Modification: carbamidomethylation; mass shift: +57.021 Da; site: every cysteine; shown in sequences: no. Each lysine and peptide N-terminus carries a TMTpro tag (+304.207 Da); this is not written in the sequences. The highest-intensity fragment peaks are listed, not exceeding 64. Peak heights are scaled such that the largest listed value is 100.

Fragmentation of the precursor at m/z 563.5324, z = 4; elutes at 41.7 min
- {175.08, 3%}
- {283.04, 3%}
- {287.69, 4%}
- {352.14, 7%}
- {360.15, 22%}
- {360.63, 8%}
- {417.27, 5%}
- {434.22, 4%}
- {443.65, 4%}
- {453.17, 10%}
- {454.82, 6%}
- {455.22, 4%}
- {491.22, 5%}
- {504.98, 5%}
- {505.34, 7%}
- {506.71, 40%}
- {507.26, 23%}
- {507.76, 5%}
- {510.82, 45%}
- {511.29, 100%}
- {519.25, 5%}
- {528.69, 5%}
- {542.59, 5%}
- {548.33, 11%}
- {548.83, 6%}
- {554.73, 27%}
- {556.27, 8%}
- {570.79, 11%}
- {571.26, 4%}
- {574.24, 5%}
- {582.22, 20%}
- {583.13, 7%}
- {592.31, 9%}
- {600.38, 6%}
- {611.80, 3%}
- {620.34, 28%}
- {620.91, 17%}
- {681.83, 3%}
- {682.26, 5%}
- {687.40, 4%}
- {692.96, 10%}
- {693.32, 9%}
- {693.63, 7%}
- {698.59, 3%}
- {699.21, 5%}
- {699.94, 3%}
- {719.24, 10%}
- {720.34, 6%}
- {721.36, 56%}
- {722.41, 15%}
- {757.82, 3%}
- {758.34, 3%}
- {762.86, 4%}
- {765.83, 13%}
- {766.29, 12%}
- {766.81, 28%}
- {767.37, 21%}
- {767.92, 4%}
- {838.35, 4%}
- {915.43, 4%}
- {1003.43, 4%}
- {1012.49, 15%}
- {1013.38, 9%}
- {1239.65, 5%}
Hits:
1. EGTEPANHVPPVHEYDR	0.99
Formula: C92[13C]7H148N26[15N]2O32
Matched intensity: 60%
Protein match: Glucose/Sorbosone dehydrogenase domain-containing protein (KY5_7990c, A0A291QN65)
Location: 278-294
Species: Streptomyces formicae
Observed mass: 2250.100 Da
Order not shown by the fragments: P5-A6, P11-V12, Y15-D16
Matched peaks: 175.08 = y1 +R; 453.17 = y3 +YD; 582.22 = y4 +E; 719.24 = y5 +H; 360.15 = y5^2; 915.43 = y7 +PV; 1012.49 = y8 +P; 506.71 = y8^2; 556.27 = y9^2 +V; 681.83 = y11^2 +NH; 765.83 = y13^2 +PA; 511.29 = y13^3; 434.22 = b1 +E; 491.22 = b2 +G; 592.31 = b3 +T; 721.36 = b4 +E; 1003.43 = b7 +PAN; 570.79 = b8^2 +H; 1239.65 = b9 +V; 620.34 = b9^2; 766.81 = b12^2 +PPV; 692.96 = b16^3; 574.24 = b3-18; 583.13 = y4 13C; 720.34 = y5 13C; 722.41 = b4 13C; 1013.38 = y8 13C

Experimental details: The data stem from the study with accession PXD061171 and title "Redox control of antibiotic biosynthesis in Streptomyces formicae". Origin (species): Streptomyces formicae. Recorded for this sample: material: whole-cell biomass; medium: SFM agar; time: 5 days growth. Enzyme used for proteolysis: trypsin. Data were collected with CID fragmentation on Orbitrap Eclipse. Fragment masses are of low resolution, good to about 0.5 m/z.